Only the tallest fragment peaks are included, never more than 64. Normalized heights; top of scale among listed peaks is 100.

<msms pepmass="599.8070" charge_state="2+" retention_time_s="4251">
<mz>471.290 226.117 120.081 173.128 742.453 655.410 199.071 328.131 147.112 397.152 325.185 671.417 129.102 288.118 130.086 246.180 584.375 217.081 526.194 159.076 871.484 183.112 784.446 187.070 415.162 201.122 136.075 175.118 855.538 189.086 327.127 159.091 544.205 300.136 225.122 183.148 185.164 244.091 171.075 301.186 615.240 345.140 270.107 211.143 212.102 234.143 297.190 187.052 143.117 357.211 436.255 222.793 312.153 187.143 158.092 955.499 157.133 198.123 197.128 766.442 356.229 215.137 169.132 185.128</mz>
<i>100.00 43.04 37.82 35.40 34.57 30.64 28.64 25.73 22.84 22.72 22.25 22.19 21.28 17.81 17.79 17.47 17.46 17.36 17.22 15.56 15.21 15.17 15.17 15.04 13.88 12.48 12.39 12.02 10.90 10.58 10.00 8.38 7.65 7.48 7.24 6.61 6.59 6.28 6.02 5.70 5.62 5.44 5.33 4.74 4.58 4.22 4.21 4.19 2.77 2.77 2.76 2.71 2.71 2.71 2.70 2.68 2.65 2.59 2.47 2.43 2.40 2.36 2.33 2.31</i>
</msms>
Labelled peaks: 147.112 [y1 +K], 246.180 [y2 +V], 471.290 [y4 +PQ], 584.375 [y5 +L], 655.410 [y6 +A], 784.446 [y7 +E], 871.484 [y8 +S], 328.131 [b3 +C(pyrocam)AL], 415.162 [b4 +S], 544.205 [b5 +E], 615.240 [b6 +A], 129.102 [y1-H2O], 130.086 [y1-NH3], 356.229 [y3-H2O], 357.211 [y3-NH3], 766.442 [y7-H2O], 397.152 [b4-H2O], 526.194 [b5-H2O], 187.052 [a2], 300.136 [a3], 157.133 [internal-AL-CO], 173.128 [internal-LS-CO], 183.112 [internal-LS-H2O], 183.148 [internal-LP-CO], 185.128 [internal-AL], 189.086 [internal-SE-CO], 198.123 [internal-PQ-CO], 199.071 [internal-SE-H2O], 201.122 [internal-LS], 211.143 [internal-LP], 217.081 [internal-SE], 226.117 [internal-PQ], 270.107 [internal-SEA-H2O], 288.118 [internal-SEA], 325.185 [internal-PQV]
Best match: C(pyrocam)ALSEALPQVK
How sure: 70%

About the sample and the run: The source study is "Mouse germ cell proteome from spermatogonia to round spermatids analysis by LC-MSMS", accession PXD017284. The sample is from Mus musculus. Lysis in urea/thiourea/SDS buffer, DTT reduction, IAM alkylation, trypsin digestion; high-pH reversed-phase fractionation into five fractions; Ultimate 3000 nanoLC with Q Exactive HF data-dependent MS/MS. Experimental condition: material: male germ cells; fraction: fraction 3. Proteolytic enzyme: trypsin. The peptide ions were fragmented by HCD; the mass spectrometer was Q Exactive HF.